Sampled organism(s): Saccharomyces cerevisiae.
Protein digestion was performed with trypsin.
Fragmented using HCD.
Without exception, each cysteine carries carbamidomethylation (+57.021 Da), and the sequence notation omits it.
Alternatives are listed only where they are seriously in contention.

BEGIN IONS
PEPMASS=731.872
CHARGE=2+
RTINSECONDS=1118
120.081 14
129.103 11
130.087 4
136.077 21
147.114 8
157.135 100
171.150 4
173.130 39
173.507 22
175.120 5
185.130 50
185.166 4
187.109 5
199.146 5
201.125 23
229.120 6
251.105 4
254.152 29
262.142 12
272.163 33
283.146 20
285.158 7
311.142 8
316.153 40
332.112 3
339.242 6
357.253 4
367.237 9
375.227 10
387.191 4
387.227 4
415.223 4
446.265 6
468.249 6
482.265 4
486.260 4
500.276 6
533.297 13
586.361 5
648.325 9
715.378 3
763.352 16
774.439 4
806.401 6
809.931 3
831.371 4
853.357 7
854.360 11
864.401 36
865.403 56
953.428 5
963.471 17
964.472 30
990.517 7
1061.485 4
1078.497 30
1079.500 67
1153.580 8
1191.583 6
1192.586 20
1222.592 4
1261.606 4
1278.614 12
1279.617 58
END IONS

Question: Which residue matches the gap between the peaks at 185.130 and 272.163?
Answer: Peak-to-peak difference 87.033; matches serine (S), residue mass 87.032.

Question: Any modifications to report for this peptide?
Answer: No reportable modification.

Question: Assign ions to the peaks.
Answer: 147.114 -> y1, 262.142 -> y2, 375.227 -> y3, 446.265 -> y4, 533.297 -> y5, 648.325 -> y6, 763.352 -> y7, 864.401 -> y8, 963.471 -> y9, 1078.497 -> y10, 1191.583 -> y11, 1278.614 -> y12, 185.130 -> b2, 272.163 -> b3, 500.276 -> b5, 129.103 -> y1-H2O, 130.087 -> y1-NH3, 254.152 -> b3-H2O, 367.237 -> b4-H2O, 482.265 -> b5-H2O, 157.135 -> a2, 173.130 -> int IS-CO, 201.125 -> int IS, 229.120 -> int LD, 316.153 -> int SLD, 332.112 -> int TDD, 387.191 -> int DSAL, 415.223 -> int SLDV

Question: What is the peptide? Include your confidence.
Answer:
1. AISLDVTDDSALDK, probability 99%

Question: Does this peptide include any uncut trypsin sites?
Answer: Zero.

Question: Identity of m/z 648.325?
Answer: What appears at m/z 648.325 is y6, namely the last 6 residues (DSALDK), charge 1+.